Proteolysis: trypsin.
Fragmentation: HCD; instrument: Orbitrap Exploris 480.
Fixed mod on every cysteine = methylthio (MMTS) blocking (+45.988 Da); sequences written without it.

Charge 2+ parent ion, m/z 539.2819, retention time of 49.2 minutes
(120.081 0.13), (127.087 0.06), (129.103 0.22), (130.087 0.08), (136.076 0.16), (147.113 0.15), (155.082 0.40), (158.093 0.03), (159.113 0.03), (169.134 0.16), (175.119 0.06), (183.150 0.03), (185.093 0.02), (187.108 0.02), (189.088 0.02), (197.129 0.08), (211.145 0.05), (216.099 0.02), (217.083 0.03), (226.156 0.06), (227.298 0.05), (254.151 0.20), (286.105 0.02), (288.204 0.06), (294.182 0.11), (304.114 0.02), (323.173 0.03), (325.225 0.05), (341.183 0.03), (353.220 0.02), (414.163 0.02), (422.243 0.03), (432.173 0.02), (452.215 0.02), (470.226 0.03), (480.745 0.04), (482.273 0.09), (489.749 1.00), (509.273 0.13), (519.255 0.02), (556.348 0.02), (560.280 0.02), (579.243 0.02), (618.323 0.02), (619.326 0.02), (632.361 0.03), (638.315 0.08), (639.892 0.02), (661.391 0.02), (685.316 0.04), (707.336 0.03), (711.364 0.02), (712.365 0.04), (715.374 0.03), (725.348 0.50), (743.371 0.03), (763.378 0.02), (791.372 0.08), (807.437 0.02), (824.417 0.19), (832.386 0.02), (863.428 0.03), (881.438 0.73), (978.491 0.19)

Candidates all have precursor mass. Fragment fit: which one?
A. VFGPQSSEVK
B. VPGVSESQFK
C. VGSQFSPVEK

Answer: B
b and y ions with a match: 4 for A, 13 for B and 4 for C.

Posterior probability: 0.99
Matched peaks: {"F immonium": 120.08, "int. PG-CO": 127.09, "y1-H2O": 129.10, "y1-NH3": 130.09, "y1": 147.11, "int. PG": 155.08, "int. VS-CO": 159.11, "a2": 169.13, "int. VS": 187.11, "int. SE-CO": 189.09, "b2": 197.13, "int. SQ": 216.10, "int. SE": 217.08, "a3": 226.16, "b3": 254.15, "int. SES-H2O": 286.11, "y2": 294.18, "int. SES": 304.11, "a4": 325.23, "int. PGVS": 341.18, "b4": 353.22, "y3": 422.24, "int. SESQ": 432.17, "int. PGVSE": 470.23, "y9-H2O^2": 480.75, "y9^2": 489.75, "y4": 509.27, "y5": 638.32, "y6-H2O": 707.34, "y6": 725.35, "y7": 824.42, "y8-H2O": 863.43, "y8": 881.44, "y9": 978.49}